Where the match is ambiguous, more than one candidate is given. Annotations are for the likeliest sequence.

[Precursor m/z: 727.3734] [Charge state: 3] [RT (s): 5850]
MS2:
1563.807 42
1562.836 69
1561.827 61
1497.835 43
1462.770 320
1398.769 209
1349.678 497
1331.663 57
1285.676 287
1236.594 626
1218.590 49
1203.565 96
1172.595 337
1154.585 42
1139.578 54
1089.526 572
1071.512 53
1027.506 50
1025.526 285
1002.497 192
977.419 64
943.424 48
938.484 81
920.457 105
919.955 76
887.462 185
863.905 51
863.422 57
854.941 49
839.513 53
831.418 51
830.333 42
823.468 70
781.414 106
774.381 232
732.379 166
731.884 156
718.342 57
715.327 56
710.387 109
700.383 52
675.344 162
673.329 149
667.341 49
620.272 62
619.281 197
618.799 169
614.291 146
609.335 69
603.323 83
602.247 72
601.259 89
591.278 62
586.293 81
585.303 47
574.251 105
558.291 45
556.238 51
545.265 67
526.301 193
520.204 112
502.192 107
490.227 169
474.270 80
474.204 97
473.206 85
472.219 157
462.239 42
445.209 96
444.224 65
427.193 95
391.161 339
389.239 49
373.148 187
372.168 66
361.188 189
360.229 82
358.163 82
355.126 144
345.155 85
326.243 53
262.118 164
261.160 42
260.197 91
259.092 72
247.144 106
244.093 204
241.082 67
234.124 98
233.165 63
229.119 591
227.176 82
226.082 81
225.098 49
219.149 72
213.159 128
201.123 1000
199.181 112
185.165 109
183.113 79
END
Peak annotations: internal VI-CO at 185.165, internal IL-CO at 199.181, a2 at 201.123, internal VI at 213.159, internal FV-CO at 219.149, internal EN-H2O at 226.082, internal IL at 227.176, b2 at 229.119, internal LF-CO at 233.165, internal NF-CO at 234.124, internal EE-H2O at 241.082, internal EN at 244.093, internal FV at 247.144, internal EE at 259.092, y2 at 260.197, internal LF at 261.160, internal NF at 262.118, internal VIL at 326.243, b3 at 358.163, internal FVI at 360.229, internal NFV at 361.188, internal ENF-H2O at 373.148, y3 at 389.239, internal ENF at 391.161, internal NFVI at 474.270, internal ENFV at 490.227, internal EENF at 520.204, y4 at 526.301, y9++ at 545.265, a5 at 591.278, b5-H2O at 601.259, b5-NH3 at 602.247, y5-CH4SO at 609.335, y10++ at 618.799, b5 at 619.281, y5 at 673.329, y11++ at 675.344, y6-CH4SO at 710.387, b6 at 718.342, y12++ at 731.884, y12++ isotope at 732.379, y6 at 774.381, y13++ at 781.414, y7-CH4SO at 823.468, b7 at 831.418, y14++ at 854.941, y7 at 887.462, y8 at 1002.497, y9-CH4SO at 1025.526, y9-H2O at 1071.512, y9 at 1089.526, y10-CH4SO at 1172.595, y10-H2O at 1218.590, y10 at 1236.594, y11-CH4SO at 1285.676, y11-H2O at 1331.663, y11 at 1349.678, y12-CH4SO at 1398.769, y12 at 1462.770, y13-CH4SO at 1497.835, y13 at 1561.827, y13 isotope at 1562.836
First choice: VEENFVILFSDLTM[Oxidation]HELK
Probability correct: 99%
Molecular formula: C99H154N22O31S | Intensity explained: 79% | Backbone bonds with an ion: 15 of 17 | Species: Homo sapiens

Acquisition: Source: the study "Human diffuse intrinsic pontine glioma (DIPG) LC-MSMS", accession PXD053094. Sample organism: Homo sapiens. The sample: material: anti-Flag immunoprecipitate from whole-cell lysate; extract: Flag affinity pull-down, SDS-PAGE gel bands. The digesting enzyme was trypsin. Peptides were fragmented with HCD and the spectra were recorded on Q Exactive HF.